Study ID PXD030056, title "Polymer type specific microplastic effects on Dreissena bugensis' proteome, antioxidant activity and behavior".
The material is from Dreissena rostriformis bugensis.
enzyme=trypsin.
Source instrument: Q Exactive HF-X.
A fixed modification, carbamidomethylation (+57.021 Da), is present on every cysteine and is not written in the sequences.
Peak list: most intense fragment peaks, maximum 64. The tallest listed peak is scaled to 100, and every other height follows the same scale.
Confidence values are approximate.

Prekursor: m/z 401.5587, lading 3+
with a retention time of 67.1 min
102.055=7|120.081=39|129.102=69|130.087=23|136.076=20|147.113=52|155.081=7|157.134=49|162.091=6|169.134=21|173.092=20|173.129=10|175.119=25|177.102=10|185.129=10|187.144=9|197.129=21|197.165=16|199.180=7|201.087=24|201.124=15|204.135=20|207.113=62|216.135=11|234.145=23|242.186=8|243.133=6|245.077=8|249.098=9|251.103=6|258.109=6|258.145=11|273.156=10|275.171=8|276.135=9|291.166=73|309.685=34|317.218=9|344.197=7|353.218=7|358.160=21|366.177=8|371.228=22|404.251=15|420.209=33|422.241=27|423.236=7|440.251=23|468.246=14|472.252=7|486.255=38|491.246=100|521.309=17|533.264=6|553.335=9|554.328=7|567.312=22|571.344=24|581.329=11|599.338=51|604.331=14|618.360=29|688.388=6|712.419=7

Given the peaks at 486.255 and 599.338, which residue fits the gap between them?
The step is 113.083; leucine or isoleucine (L/I) has residue mass 113.084 and matches it.

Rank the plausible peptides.
KLEDLIAEGSK
Confidence: 99%

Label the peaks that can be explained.
102.055 [imm. E] | 129.102 [y1-H2O] | 130.087 [y1-NH3] | 147.113 [y1] | 216.135 [y2-H2O] | 234.145 [y2] | 242.186 [b2] | 258.109 [int(AEG)] | 273.156 [y3-H2O] | 291.166 [y3] | 353.218 [b3-H2O] | 358.160 [int(LED)] | 371.228 [b3] | 420.209 [y4] | 468.246 [b4-H2O] | 486.255 [b4] | 491.246 [y5] | 571.344 [a5] | 581.329 [b5-H2O] | 599.338 [b5] | 604.331 [y6] | 712.419 [b6]